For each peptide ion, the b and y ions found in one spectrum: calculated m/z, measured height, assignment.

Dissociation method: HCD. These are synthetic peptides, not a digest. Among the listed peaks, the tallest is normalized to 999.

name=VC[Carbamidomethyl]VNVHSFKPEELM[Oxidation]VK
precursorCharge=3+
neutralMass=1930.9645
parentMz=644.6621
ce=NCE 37
       m/z  intensité attribution
================================
   147.113        419         y1
   246.181        242         y2
   260.106        999         b2
   359.175         78         b3
   393.217        202         y3
   431.223        189       y7++
   473.218        226         b4
   506.301        167         y4
   572.286         56         b5
   612.321         65      y10++
   635.343        149         y5
   680.850        147      y11++
   709.345         45         b6
   730.384         42      y12++
   764.386        124         y6
   787.406         78      y13++
   836.940         81      y14++
   861.439        680         y7
   916.955         61      y15++
   989.534        101         y8
  1136.602         72         y9
  1223.634        170        y10
  1360.693         68        y11

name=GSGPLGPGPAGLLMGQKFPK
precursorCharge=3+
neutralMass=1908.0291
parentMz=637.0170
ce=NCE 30
       m/z  intensité attribution
================================
   145.061         64         b2
   147.113        345         y1
   244.166        709         y2
   299.135        212         b4
   352.708        118       y6++
   391.234        171         y3
   412.219        260         b5
   418.228        269       y7++
   469.241        139         b6
   474.770        227       y8++
   519.329         58         y4
   531.312         57       y9++
   559.823         88      y10++
   566.293         53         b7
   623.315        278         b8
   643.868        206      y12++
   647.388        145         y5
   672.379        183      y13++
   704.409        630         y6
   720.905        661      y14++
   749.416        999      y15++
   791.405         85        b10
   805.958        159      y16++
   833.443        277      b18++
   835.449        821         y7
   848.426        557        b11
   948.534        421         y8
   961.510        482        b12
  1061.618         89         y9
  1074.594        199        b13
  1118.639        126        y10

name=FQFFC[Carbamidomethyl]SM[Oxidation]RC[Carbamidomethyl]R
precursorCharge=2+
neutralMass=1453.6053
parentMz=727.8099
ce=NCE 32
       m/z  intensité attribution
================================
   175.119        209         y1
   276.134        999         b2
   335.150        114         y2
   423.203        305         b3
   443.178         19       y6++
   491.251         41         y3
   570.271         74         b4
   590.246         53       y8++
   654.276         24       y9++
   730.302         28         b5
  1120.470         21         b8
  1179.486         25         y8
  1280.501         25         b9

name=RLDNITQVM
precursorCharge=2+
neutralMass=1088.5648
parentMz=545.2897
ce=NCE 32
       m/z  intensité attribution
================================
   150.058        342         y1
   249.127        232         y2
   357.201        108       b6++
   385.219         78         b3
   470.764         31       b8++
   499.262        379         b4
   612.346        376         b5
   713.394        218         b6
   841.453        999         b7
   940.521        181         b8

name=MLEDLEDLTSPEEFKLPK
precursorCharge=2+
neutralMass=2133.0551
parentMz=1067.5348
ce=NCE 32
       m/z  intensité attribution
================================
   147.113        108         y1
   244.166        999         y2
   245.132        556         b2
   357.250        239         y3
   374.174        202         b3
   485.345        176         y4
   489.201        626         b4
   632.413        140         y5
   731.328        106         b6
   761.456         67         y6
   766.896         20      y13++
   823.438         66      y14++
   846.355        248         b7
   880.951         49      y15++
   890.498         17         y7
   945.473         56      y16++
   945.956        101      b16++
   959.439         74         b8
   987.551        451         y8
  1002.015         36      y17++
  1060.487         48         b9
  1074.583        395         y9
  1175.631        513        y10
  1288.715        197        y11
  1403.742        295        y12
  1532.784        231        y13
  1645.868         56        y14
  1760.895         58        y15
  1889.938         26        y16
  1890.904         86        b16

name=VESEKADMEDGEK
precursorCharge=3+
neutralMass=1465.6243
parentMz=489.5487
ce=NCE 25
       m/z  intensité attribution
================================
   147.113         17         y1
   229.118        184         b2
   276.155          2         y2
   289.127          1       y5++
   316.150          4         b3
   322.666          2       b6++
   333.177         43         y3
   354.647          4       y6++
   380.180          5       b7++
   412.161          1       y7++
   445.193          2         b4
   445.700          1       b8++
   447.679          1       y8++
   448.204         26         y4
   510.221          2       b9++
   511.727         68       y9++
   567.735          7      b10++
   573.288          2         b5
   576.248         24      y10++
   577.246         27         y5
   596.245          1      b11++
   619.764        999      y11++
   644.325          1         b6
   684.285        489      y12++
   708.287         27         y6
   759.352          7         b7
   823.314         32         y7
   890.392          2         b8
   894.351         51         y8
  1022.446         15         y9
  1151.489          1        y10

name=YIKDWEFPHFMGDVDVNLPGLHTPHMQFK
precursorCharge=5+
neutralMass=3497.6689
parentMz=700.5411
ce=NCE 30
       m/z  intensité attribution
================================
   147.113         61         y1
   277.155         52         b2
   294.181         66         y2
   422.240         38         y3
   431.557        198     y11+++
   507.266         24     y13+++
   513.253         50       y8++
   520.277         22         b4
   540.289         16     y14+++
   553.280         42         y4
   598.306         97      y10++
   646.832        999      y11++
   682.327         60      b10++
   690.339         26         y5
   703.374         94      y12++
   706.356         39         b5
   760.396        123      y13++
   787.392        107         y6
   833.872        139      b13++
   835.398         45         b6
   867.443         30      y15++
   883.406         54      b14++
   888.440         66         y7
   940.919        256      b15++
   982.467         36         b7
   990.453         93      b16++
  1025.499         25         y8
  1047.475         96      b17++

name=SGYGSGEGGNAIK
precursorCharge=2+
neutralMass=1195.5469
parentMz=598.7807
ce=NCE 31
       m/z  intensité attribution
================================
   145.061         90         b2
   147.113        126         y1
   260.197         65         y2
   308.124        198         b3
   331.234         37         y3
   365.146        116         b4
   416.712         24       y9++
   445.222         12      y10++
   445.277         17         y4
   452.178         34         b5
   502.298         47         y5
   526.754        186      y11++
   555.265         15      y12++
   559.320        323         y6
   638.242         15         b7
   688.362        128         y7
   745.384        480         y8
   832.416        415         y9
   889.437        999        y10
   937.365         24        b11
  1050.449          9        b12
  1052.501         50        y11
  1109.522         11        y12

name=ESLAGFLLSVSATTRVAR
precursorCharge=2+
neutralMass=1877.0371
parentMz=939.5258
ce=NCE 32
       m/z  intensité attribution
================================
   175.119        999         y1
   217.082        161         b2
   246.156        125         y2
   330.166        137         b3
   345.224        126         y3
   524.299         70      y10++
   710.917        120      y13++
   718.377        150         b7
   739.428        193      y14++
   774.458        100         y7
   774.946        268      y15++
   831.461        233         b8
   831.489        233      y16++
   861.490        253         y8
   875.005        657      y17++
  1047.591        331        y10
  1160.675        226        y11
  1273.759        116        y12
  1477.849        122        y14
  1703.933        263        b17

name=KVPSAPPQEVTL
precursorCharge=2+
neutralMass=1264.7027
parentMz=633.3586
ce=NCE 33
       m/z  intensité attribution
================================
   132.102        169         y1
   228.171        253         b2
   233.150        999         y2
   290.676         65       b6++
   325.223         24         b3
   332.218         25         y3
   339.203        243       b7++
   403.232        123       b8++
   412.255         27         b4
   461.261         10         y4
   467.753        287       b9++
   483.293        366         b5
   517.287         98      b10++
   567.811         55      b11++
   580.345         78         b6
   589.319          5         y5
   677.398         26         b7
   686.372         46         y6
   783.425        440         y7
   805.457        160         b8
   854.462         14         y8
   934.499        388         b9
  1033.568        213        b10
  1038.547         50        y10
  1134.615         25        b11

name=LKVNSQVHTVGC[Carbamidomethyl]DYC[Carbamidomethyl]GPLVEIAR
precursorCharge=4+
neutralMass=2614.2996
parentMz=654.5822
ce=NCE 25
       m/z  intensité attribution
================================
   175.119         45         y1
   242.186         52         b2
   246.156         44         y2
   294.179         32       y5++
   359.240        113         y3
   399.248        467       y7++
   427.758        144       y8++
   480.242         54     b13+++
   488.283        374         y4
   507.774        159       y9++
   534.596         47     b14+++
   553.819         40      b10++
   582.330         60      b11++
   587.351        418         y5
   646.819         38      y11++
   662.346        102      b12++
   700.435        142         y6
   719.859        999      b13++
   769.457         36         b7
   797.488        399         y7
   801.391        519      b14++
   854.509        498         y8
   881.406        200      b15++
   909.917        432      b16++
  1014.540        170         y9
  1014.985         96      b18++

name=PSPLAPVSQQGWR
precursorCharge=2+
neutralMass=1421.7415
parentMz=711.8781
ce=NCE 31
       m/z  intensité attribution
================================
   175.119         66         y1
   185.092        158         b2
   282.145         50         b3
   395.229        145         b4
   418.220         37         y3
   466.266        215         b5
   479.249        139       y8++
   514.767        106       y9++
   546.278         22         y4
   619.836        278      y11++
   663.352         33      y12++
   674.337         26         y5
   761.369        101         y6
   860.437         47         y7
   957.490        999         y8
  1028.527        317         y9
  1141.611         58        y10
  1238.664         83        y11
  1325.696         27        y12

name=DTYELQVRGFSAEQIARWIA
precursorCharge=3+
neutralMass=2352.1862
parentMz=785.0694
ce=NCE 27
       m/z  intensité attribution
================================
   203.139        218         y2
   217.082        196         b2
   365.224         32       y6++
   380.145        118         b3
   389.218         53         y3
   509.188        280         b4
   545.319        102         y4
   605.299        104      b10++
   616.357        428         y5
   622.272        125         b5
   648.815         72      b11++
   684.333         54      b12++
   729.441        311         y6
   748.854         98      b13++
   752.905        272      y13++
   802.439        228      y14++
   812.884         71      b14++
   849.399         88         b7
   857.499        274         y7
   866.468        388      y15++
   923.010        487      y16++
   982.995        700      b17++
   986.542        146         y8
   987.531        513      y17++
  1005.500         66         b8
  1057.579         58         y9
  1062.521        139         b9
  1069.063        439      y18++
  1076.035        999      b18++
  1132.577        110      b19++
  1209.590         71        b10